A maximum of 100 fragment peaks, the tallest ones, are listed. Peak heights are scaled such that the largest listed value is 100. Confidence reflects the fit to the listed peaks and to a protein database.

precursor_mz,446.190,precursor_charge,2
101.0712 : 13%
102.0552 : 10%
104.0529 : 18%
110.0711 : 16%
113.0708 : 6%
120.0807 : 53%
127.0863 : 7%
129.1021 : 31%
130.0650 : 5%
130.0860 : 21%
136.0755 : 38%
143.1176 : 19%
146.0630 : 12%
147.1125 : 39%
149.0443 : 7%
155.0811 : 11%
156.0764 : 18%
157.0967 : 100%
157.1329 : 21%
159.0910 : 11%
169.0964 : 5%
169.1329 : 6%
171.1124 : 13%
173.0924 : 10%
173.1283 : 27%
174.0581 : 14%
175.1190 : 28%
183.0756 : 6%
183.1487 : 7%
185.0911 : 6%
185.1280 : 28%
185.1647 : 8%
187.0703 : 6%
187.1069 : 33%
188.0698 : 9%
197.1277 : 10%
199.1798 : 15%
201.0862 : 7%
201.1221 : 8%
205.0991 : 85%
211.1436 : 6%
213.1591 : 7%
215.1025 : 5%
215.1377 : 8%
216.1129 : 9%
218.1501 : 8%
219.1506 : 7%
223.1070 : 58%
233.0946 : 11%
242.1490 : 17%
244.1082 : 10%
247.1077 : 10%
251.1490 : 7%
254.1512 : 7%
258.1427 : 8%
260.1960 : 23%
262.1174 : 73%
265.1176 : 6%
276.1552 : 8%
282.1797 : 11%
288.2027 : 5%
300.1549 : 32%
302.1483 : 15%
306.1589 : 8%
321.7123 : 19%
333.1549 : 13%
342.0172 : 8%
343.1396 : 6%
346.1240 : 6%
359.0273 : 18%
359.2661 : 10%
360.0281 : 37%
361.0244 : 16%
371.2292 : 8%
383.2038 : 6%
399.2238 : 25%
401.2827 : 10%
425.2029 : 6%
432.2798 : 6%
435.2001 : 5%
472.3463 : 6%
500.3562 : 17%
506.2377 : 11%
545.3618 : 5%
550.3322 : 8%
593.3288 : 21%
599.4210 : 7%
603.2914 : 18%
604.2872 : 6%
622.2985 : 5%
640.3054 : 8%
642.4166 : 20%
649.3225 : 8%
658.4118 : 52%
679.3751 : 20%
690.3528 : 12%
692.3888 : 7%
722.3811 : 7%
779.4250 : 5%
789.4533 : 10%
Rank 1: [Acetyl]-MDPAEMR, 0.90
PTMs: acetylation on the N-terminus; Cleavages seen: 6 of 6; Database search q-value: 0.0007; Species: Arabidopsis thaliana
Ions assigned:
* 102.06 = immonium E
* 104.05 = immonium M
* 146.06 = a1+
* 174.06 = b1+
* 175.12 = y1+
* 302.15 = y5++
* 306.16 = y2+
* 435.20 = y3+
* 506.24 = y4+
* 603.29 = y5+

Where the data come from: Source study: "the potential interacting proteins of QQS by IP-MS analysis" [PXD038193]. Sample organism: Arabidopsis thaliana. Sample conditions: material: anthers; time: flower stage 12-15; genotype: QQS overexpression (35S:QQS-GFP); extract: anti-GFP immunoprecipitation. enzyme=trypsin. The measurements used LTQ as the mass spectrometer and HCD for fragmentation.